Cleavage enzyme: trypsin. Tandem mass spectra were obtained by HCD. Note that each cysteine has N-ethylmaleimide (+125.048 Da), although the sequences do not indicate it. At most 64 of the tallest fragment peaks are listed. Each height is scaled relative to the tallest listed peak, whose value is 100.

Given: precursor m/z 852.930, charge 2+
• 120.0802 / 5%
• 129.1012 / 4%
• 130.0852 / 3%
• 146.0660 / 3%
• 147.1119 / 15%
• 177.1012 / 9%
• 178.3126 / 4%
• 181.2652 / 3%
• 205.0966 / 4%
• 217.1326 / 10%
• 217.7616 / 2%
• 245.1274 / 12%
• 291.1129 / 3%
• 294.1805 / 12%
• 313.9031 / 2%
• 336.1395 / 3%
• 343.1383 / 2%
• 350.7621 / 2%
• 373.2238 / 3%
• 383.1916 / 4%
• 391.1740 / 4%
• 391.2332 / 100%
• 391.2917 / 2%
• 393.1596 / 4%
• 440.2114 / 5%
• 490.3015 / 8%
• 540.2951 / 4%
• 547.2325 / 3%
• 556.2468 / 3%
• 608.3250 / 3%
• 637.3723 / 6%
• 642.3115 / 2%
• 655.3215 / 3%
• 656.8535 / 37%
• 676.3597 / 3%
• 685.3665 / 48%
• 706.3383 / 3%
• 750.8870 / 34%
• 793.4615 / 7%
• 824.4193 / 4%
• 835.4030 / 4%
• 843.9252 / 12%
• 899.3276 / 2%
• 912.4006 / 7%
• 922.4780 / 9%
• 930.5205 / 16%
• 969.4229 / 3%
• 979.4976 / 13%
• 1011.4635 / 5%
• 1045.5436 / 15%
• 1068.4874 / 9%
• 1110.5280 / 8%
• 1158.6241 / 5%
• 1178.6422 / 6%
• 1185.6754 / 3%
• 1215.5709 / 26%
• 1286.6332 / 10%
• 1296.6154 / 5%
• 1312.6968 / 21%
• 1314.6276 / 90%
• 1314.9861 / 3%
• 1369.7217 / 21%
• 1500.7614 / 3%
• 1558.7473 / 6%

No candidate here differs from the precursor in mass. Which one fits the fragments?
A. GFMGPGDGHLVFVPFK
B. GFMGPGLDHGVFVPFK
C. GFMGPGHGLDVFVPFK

Candidate B.

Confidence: 0.99
Fragment assignments: y1+ 147.1119; y2+ 294.1805; y3+ 391.2332; y4+ 490.3015; y5+ 637.3723; y7+ 793.4615; y8+ 930.5205; y9+ 1045.5436; y10+ 1158.6241; y11++ 608.3250; y12+ 1312.6968; y12++ 656.8535; y13+ 1369.7217; y13++ 685.3665; y14+ 1500.7614; y14++ 750.8870; y15++ 824.4193; b2+ 205.0966; b3+ 336.1395; b4+ 393.1596; b6+ 547.2325; b9+ 912.4006; b10+ 969.4229; b11+ 1068.4874; b12+ 1215.5709; b13+ 1314.6276; b14++ 706.3383; b15+ 1558.7473; y1-H2O+ 129.1012; y1-NH3+ 130.0852; y3-H2O+ 373.2238; y13-H2O++ 676.3597; b7-H2O+ 642.3115; b13-H2O+ 1296.6154; a2+ 177.1012; a13+ 1286.6332; precursor-H2O++ 843.9252; int PF-CO 217.1326; int PF 245.1274; int PGLD 383.1916; immonium F 120.0802